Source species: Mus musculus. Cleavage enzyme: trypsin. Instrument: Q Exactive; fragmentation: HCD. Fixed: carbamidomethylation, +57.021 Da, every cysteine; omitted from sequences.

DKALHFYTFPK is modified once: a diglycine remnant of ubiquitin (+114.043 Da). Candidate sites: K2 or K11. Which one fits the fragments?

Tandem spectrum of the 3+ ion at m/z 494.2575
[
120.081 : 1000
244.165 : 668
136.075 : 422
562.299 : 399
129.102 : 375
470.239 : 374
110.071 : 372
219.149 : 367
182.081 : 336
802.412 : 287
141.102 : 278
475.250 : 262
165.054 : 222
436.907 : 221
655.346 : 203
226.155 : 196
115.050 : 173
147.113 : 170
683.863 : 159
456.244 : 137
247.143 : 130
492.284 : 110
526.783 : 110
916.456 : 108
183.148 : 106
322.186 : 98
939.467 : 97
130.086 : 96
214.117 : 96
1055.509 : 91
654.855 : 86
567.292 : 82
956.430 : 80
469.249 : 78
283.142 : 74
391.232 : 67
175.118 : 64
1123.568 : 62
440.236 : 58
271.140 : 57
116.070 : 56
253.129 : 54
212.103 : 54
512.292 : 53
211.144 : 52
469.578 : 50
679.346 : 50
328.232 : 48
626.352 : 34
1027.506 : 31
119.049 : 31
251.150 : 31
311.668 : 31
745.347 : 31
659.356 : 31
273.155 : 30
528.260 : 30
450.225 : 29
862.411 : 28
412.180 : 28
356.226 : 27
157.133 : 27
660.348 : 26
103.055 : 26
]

K2, not K11, is consistent with y2 at 244.165, y7(2+) at 470.239 and y9(2+) at 562.299. The modification is assigned to K2: DK(gg)ALHFYTFPK.

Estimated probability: 0.99
Interpreted peaks: immonium F (120.08) | y2 (244.17) | immonium Y (136.08) | y9(2+) (562.30) | y1-H2O (129.10) | y7(2+) (470.24) | immonium H (110.07) | y6 (802.41) | y4-NH3 (475.25) | y5 (655.35) | y2-H2O (226.16) | y1 (147.11) | y4 (492.28) | y8(2+) (526.78) | internal ALH (322.19) | y7 (939.47) | y1-NH3 (130.09) | y3 (391.23) | b5 (679.35) | internal LH (251.15) | b3-NH3 (412.18)